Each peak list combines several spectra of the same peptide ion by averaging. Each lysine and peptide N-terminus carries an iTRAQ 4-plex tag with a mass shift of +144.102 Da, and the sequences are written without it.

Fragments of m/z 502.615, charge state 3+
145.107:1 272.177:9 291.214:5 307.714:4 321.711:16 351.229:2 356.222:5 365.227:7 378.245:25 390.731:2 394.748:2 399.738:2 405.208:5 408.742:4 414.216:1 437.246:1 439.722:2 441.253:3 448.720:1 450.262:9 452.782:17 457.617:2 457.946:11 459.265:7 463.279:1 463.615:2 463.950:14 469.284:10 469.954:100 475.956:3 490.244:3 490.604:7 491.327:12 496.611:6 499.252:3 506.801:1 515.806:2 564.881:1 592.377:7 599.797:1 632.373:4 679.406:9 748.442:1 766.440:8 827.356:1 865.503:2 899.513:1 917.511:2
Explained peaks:
ion	m/z
y1	291.214
y2	378.245
y3	491.327
y4	592.377
y5	679.406
y6	766.440
y7	865.503
b5++	414.216
b3-H3PO4++	272.177
b4-H3PO4++	321.711
b5-H3PO4++	365.227
b5-H2O++	405.208
b6-H3PO4++	408.742
b7-H3PO4++	459.265
b7-H2O++	499.252
b8-H3PO4++	515.806
b9-NH3++	599.797
precursor-H3PO4+++	469.954
precursor-H2O+++	496.611
intact tag	145.107
First choice: KGS[+79.9663]VSSTISK (confidence 99%)
Theoretical neutral mass: 1504.8227 Da
Intensity explained: 67%
Order not shown by the fragments: K1-S3

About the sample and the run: The sample is from Plasmodium falciparum. Fragmentation by HCD.